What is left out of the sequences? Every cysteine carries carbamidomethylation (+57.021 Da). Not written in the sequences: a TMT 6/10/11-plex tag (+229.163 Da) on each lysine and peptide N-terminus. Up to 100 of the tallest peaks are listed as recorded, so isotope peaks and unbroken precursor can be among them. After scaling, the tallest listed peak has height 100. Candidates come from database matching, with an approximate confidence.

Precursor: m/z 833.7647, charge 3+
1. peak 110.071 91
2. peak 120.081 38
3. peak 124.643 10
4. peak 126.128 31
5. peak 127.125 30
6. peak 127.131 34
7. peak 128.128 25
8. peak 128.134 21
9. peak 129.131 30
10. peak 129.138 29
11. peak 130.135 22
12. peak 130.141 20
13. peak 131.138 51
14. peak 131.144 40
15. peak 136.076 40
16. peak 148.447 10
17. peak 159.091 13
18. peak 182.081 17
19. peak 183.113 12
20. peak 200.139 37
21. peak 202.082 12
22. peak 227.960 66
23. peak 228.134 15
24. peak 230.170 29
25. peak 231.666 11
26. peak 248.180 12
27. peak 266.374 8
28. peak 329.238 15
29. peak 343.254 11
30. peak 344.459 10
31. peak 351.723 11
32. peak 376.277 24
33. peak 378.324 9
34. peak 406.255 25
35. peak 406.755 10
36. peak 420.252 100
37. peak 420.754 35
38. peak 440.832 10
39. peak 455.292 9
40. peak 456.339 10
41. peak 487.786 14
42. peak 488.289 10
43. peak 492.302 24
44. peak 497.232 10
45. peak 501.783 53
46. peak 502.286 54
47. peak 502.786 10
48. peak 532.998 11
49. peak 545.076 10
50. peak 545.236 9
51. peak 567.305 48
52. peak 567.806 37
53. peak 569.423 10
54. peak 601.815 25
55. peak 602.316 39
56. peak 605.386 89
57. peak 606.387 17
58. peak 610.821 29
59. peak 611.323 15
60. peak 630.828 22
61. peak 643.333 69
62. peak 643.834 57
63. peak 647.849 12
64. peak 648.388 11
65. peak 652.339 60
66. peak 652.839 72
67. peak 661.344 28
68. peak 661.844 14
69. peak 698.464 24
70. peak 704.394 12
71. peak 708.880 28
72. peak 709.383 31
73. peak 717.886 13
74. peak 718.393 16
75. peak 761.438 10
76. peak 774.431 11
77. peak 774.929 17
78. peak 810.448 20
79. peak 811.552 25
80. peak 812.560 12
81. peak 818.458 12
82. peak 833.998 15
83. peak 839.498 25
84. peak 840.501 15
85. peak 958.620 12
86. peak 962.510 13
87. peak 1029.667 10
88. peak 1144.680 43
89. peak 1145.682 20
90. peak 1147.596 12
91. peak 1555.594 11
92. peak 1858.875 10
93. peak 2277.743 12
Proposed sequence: VYLPHYMSTLLANSGDVNLY
How sure: near certain
Modifications: only the fixed ones; Monoisotopic mass: 2498.2718 Da; Mass error: +0.2 ppm; Backbone bonds with an ion: 11 of 19; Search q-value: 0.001; Neutral mass: 2498.272 Da
Assignments: 110.071 is immonium H, 126.128 is tag reporter, 127.125 is tag reporter, 127.131 is tag reporter, 128.128 is tag reporter, 128.134 is tag reporter, 129.131 is tag reporter, 129.138 is tag reporter, 130.135 is tag reporter, 130.141 is tag reporter, 131.138 is tag reporter, 131.144 is tag reporter, 136.076 is immonium Y, 182.081 is y1, 200.139 is int NL-CO, 202.082 is int NS, 228.134 is int NL, 230.170 is tag ion, 329.238 is b1, 420.252 is b5(2+), 420.754 is b5(2+)+i, 492.302 is b2, 501.783 is b6(2+), 502.286 is b6(2+)+i, 502.786 is b6(2+)+2i, 567.305 is b7(2+), 567.806 is b7(2+)+i, 601.815 is b8-H2O(2+), 605.386 is b3, 606.387 is b3+i, 610.821 is b8(2+), 611.323 is b8(2+)+i, 652.339 is b9-H2O(2+), 652.839 is b9-H2O(2+)+i, 661.344 is b9(2+), 661.844 is b9(2+)+i, 708.880 is b10-H2O(2+), 709.383 is b10-H2O(2+)+i, 717.886 is b10(2+), 718.393 is b10(2+)+i, 774.431 is b11(2+), 774.929 is b11(2+)+i, 839.498 is b5, 840.501 is b5+i

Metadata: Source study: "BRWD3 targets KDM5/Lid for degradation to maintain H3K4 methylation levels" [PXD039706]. The material is from Drosophila melanogaster. Recorded for this sample: material: embryos; time: 18-24 h after egg laying; extract: anti-HA immunoprecipitation; mixed conditions: BRWD3-HA IP and Oregon-R control IP, 3 replicates each. Proteins were digested with trypsin. Fragmentation was carried out by HCD, with Orbitrap Fusion as the instrument.